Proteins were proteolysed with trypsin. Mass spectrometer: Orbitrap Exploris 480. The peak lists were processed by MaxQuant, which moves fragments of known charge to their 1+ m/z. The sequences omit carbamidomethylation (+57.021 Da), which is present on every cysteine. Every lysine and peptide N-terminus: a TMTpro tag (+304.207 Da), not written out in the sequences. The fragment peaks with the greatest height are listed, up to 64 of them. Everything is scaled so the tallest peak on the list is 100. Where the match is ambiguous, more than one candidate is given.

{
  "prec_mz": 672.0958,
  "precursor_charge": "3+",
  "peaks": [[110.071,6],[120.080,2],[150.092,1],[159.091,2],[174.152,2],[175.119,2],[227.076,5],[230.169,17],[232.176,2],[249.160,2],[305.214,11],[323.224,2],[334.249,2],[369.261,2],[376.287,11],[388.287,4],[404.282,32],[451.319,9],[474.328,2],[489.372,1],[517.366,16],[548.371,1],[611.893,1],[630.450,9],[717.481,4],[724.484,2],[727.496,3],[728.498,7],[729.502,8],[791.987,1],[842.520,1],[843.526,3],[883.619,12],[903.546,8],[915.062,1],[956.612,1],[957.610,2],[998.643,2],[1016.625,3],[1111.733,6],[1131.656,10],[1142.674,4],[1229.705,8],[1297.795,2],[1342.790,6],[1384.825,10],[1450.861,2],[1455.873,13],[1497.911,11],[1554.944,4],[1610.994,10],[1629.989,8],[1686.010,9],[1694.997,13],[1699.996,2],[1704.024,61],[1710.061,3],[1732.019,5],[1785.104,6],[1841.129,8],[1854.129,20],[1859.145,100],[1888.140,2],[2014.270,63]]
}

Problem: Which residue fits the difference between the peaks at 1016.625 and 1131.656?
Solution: The difference is 115.031, which corresponds to aspartate (D), residue mass 115.027.

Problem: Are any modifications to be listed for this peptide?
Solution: Modifications to report: none.

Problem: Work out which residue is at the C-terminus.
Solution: Residue: lysine (K).

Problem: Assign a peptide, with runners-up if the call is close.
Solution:
#1 VILSGEIDKK | 99%

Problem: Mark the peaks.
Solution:
  451.319 y1
  883.619 y2
  998.643 y3
  1111.733 y4
  1297.795 y6
  1384.825 y7
  1497.911 y8
  1610.994 y9
  404.282 b1
  517.366 b2
  630.450 b3
  717.481 b4
  903.546 b6
  1016.625 b7
  1131.656 b8
  376.287 a1
  489.372 a2
  2014.270 precursor
  305.214 tag ion